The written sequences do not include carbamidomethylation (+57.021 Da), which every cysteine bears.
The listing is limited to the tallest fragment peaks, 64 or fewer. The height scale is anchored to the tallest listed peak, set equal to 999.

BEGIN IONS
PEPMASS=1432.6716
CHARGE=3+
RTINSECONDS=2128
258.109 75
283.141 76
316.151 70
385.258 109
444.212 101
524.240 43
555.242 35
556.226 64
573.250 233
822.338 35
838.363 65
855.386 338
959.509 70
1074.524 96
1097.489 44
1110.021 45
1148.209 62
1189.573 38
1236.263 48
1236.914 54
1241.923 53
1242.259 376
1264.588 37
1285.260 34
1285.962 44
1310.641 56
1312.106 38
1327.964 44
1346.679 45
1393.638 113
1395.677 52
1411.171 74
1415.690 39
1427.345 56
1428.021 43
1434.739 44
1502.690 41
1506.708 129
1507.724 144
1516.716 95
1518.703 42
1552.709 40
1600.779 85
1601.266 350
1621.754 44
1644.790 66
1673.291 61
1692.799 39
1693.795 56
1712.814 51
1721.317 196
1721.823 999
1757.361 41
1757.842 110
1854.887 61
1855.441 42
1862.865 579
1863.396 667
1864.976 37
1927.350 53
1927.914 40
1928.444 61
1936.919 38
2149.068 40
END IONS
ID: SDIQEPNAPGSPAPDEAPTRPAEYIADIGFDDMNLSEPIR 0.45 / SDIQEPNAPGSPAPDEAPTRPAEYIADIGFDDMNLSEPLR 0.45
These differ only by I and L, which have the same mass.
Fragment ions (best match): 283.141 is PNA internal; 316.151 is b3+; 385.258 is y3+; 444.212 is b4+; 555.242 is b5-H2O+; 556.226 is b5-NH3+; 573.250 is b5+; 838.363 is b8-NH3+; 855.386 is b8+; 959.509 is y8+; 1074.524 is y9+; 1189.573 is y10+; 1264.588 is b13+; 1310.641 is y23++; 1393.638 is y12+; 1506.708 is y13+; 1507.724 is y27-H2O++; 1516.716 is y27++; 1600.779 is y29++; 1621.754 is y14+; 1692.799 is y15+; 1693.795 is y15+ M+1; 1712.814 is y32-NH3++; 1721.317 is y32++

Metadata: organism=Myxococcus xanthus DK 1622. Recorded for this sample: strain: DK1622 background; material: cells. Enzyme used for proteolysis: trypsin. Which instrument and fragmentation? Orbitrap Exploris 480 and HCD.